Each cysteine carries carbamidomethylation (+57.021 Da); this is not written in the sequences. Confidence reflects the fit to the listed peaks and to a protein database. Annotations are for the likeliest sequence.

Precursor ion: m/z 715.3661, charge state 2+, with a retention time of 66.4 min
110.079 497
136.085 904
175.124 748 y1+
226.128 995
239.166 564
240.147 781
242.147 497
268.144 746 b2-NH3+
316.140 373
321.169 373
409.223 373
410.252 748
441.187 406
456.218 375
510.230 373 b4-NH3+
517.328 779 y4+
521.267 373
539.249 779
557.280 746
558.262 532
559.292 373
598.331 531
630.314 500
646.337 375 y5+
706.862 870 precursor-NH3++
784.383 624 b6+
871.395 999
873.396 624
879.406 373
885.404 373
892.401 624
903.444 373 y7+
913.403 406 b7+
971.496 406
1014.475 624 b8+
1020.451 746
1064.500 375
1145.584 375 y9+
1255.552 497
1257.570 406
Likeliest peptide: RQQNAWETIQR 99%
Monoisotopic mass: 1428.7222 Da
Precursor mass error: -3.2 ppm
Cleavages seen: 6 of 10

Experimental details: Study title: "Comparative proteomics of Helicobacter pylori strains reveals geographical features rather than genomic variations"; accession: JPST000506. Digestion was done with trypsin.